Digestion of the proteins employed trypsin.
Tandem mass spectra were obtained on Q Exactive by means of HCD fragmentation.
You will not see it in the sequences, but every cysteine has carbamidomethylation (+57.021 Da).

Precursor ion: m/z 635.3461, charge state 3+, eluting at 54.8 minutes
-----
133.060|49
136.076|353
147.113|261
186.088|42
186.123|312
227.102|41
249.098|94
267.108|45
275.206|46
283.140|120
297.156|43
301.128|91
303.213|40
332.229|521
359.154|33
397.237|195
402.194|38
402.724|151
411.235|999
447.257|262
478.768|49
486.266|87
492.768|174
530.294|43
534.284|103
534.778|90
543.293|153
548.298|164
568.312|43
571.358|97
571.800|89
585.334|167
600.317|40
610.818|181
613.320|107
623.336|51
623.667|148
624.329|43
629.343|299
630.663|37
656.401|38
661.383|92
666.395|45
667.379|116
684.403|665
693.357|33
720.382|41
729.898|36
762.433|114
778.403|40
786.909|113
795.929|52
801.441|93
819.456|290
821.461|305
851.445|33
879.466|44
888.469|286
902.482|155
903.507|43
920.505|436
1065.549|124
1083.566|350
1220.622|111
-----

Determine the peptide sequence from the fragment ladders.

In neutral form, the 3+ precursor at m/z 635.3461 has a mass of 1903.016 Da.

Stepping through the y ions from the C-terminus, beginning from water plus a proton (19.018):
y1 147.113: +128.095 = K
y2 275.206: +128.093 = K
y3 332.229: +57.023 = G
y4 447.257: +115.028 = maybe D
y5 548.298: +101.041 = T
y6 661.383: +113.085 = L/I
y7 762.433: +101.050 = T
y8 819.456: +57.023 = G
y9 920.505: +101.049 = T
y10 1083.566: +163.061 = Y
y11 1220.622: +137.056 = H
Subtracting the last y ion from MH+: 683.40 = a stretch that the mass alone does not identify

b ladder, starting at 1.007 for a proton, read from the N-terminus:
b2 186.123: +185.116 = a gap (could be G + K, in either order)
b(n) 486.266: +300.143 = a stretch that the mass alone does not identify
b(n) 585.334: +99.068 = V
b(n) 684.403: +99.069 = V
b(n) 821.461: +137.058 = H

What the steps support is [185.116 Da][300.143 Da]VVHYTGTLT[115.028 Da]GKK; they leave the rest open. Read L as L or I.

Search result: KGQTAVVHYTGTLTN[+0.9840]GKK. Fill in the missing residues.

- KG: calculated 185.116, observed 185.116
- QTA: calculated 300.143, observed 300.143
- N[+0.9840]: calculated 115.027, observed 115.028
Whole peptide: calculated 1903.016 Da, measured 1903.016.

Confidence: confident, 99%
Peak identities: [(136.076, "imm Y"), (147.113, "y1"), (186.088, "int(GQ)"), (186.123, "b2"), (275.206, "y2"), (297.156, "b3-17"), (301.128, "int(HY)"), (332.229, "y3"), (402.194, "int(TN[+0.9840]GK)"), (402.724, "b8-17^2+"), (411.235, "b8^2+"), (447.257, "y4"), (486.266, "b5"), (492.768, "b9^2+"), (530.294, "y5-18"), (534.284, "b10-18^2+"), (534.778, "b10-17^2+"), (543.293, "b10^2+"), (548.298, "y5"), (568.312, "b6-17"), (571.800, "b11^2+"), (585.334, "b6"), (610.818, "y11^2+"), (613.320, "b12-18^2+"), (629.343, "precursor-18^3+"), (661.383, "y6"), (666.395, "b7-18"), (667.379, "b7-17"), (684.403, "b7"), (720.382, "b14-18^2+"), (762.433, "y7"), (786.909, "b15^2+"), (795.929, "y15^2+"), (801.441, "y8-18"), (819.456, "y8"), (821.461, "b8"), (851.445, "y16-17^2+"), (879.466, "b17^2+"), (888.469, "y17^2+"), (902.482, "y9-18"), (920.505, "y9"), (1065.549, "y10-18"), (1083.566, "y10"), (1220.622, "y11")]